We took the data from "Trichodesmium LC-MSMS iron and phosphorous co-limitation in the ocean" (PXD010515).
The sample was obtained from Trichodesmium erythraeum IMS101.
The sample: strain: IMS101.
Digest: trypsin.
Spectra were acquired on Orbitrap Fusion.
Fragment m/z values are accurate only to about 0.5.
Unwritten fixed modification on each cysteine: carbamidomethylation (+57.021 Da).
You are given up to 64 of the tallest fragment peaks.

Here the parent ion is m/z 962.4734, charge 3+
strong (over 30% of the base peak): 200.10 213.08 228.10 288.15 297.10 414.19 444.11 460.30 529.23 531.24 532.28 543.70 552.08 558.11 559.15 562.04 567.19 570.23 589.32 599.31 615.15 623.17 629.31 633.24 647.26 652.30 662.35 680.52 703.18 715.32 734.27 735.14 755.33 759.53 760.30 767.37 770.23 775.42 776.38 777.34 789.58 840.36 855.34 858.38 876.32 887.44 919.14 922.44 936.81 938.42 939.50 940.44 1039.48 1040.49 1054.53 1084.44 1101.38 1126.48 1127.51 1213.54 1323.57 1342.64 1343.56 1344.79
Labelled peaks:
y2 +LR: 288.15
y4 +GW: 531.24
y5 +M: 662.35
y6 +L: 775.42
y7 +Y: 938.42
y8 +T: 1039.48
y9 +S: 1126.48
y10 +S: 1213.54
b2 +NL: 228.10
b4 +SV: 414.19
b9: 1084.44
a2: 200.10
y7 13C: 939.50
y8 13C: 1040.49
y9 13C: 1127.51
Suggested sequence: NLSVWQENLAQFNQSSTYLMGWLR
Confidence in the match: probable
Mods: none; Chemical formula: C130H193N35O38S; Calculated monoisotopic mass: 2884.3966 Da; Precursor error: +0.6 ppm; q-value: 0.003; Organism: Trichodesmium erythraeum